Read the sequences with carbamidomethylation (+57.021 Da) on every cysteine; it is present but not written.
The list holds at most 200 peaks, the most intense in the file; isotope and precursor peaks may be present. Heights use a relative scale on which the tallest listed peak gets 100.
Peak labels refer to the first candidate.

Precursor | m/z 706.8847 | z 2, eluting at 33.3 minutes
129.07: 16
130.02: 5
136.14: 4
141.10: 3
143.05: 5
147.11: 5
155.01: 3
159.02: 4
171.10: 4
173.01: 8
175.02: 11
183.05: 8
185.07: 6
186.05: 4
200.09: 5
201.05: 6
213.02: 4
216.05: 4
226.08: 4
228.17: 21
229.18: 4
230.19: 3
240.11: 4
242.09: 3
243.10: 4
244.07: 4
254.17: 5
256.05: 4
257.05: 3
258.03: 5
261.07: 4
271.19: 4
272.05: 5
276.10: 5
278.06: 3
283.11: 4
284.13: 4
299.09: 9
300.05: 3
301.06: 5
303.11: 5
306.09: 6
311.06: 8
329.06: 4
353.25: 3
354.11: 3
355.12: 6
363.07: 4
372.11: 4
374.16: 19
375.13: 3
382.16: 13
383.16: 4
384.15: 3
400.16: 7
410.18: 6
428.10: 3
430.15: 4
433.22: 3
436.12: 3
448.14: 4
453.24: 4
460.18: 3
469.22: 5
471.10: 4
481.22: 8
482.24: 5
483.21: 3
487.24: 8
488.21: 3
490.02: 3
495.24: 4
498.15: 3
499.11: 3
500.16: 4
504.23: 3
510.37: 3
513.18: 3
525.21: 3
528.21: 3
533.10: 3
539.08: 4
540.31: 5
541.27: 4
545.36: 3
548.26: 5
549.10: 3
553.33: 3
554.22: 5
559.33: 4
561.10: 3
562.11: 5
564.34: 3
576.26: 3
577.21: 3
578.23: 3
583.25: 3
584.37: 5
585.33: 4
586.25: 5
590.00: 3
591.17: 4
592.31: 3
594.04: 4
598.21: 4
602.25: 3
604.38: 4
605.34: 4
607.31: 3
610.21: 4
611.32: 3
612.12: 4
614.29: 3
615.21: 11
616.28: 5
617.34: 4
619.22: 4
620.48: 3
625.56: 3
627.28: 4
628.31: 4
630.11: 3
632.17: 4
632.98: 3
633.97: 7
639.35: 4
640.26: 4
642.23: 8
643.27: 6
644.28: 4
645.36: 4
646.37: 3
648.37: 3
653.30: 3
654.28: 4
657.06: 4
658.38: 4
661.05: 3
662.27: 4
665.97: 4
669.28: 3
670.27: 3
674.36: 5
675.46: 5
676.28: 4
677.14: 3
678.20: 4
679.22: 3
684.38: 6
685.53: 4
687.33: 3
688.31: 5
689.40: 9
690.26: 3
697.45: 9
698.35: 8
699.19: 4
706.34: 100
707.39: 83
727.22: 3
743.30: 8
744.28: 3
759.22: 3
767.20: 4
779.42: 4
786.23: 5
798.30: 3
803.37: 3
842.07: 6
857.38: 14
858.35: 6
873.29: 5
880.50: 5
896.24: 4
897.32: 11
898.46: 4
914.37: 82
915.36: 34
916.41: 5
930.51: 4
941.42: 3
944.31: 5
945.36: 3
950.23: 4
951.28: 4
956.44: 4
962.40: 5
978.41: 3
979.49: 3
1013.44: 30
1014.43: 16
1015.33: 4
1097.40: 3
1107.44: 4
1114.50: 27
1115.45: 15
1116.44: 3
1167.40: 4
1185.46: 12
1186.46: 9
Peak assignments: 175.02: y1, 303.11: y2, 374.16: y3, 487.24: y4, 615.21: y5, 743.30: y6, 857.38: y7, 914.37: y8, 1013.44: y9, 1114.50: y10, 1185.46: y11, 129.07: b2, 228.17: b3, 299.09: b4, 400.16: b5, 798.30: b9, 897.32: y8-NH3, 633.97: y12-H2O(2+), 382.16: b5-H2O, 481.22: b6-H2O, 200.09: a3, 372.11: a5, 642.23: a8, 375.13: y3 M+1, 383.16: b5-H2O M+1, 488.21: y4 M+1, 616.28: y5 M+1, 744.28: y6 M+1, 858.35: y7 M+1, 898.46: y8-NH3 M+1, 915.36: y8 M+1, 1014.43: y9 M+1, 1115.45: y10 M+1, 1186.46: y11 M+1
Matches:
1. GAVATVGNQQIAQR (99%)
Molecular formula: C58H101N21O20; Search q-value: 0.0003; Organism: Exaiptasia diaphana; Precursor neutral mass: 1411.755 Da; Order taken from the database: G1-A2

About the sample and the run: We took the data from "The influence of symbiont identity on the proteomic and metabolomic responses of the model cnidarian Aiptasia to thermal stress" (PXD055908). The sample comes from Exaiptasia diaphana. Recorded for this sample: material: host tissue fraction (symbionts removed). Proteolytic enzyme: trypsin. The spectra come from Orbitrap Fusion Lumos, and fragmentation was by HCD. Fragments were measured at unit resolution, so match them within 0.5 m/z.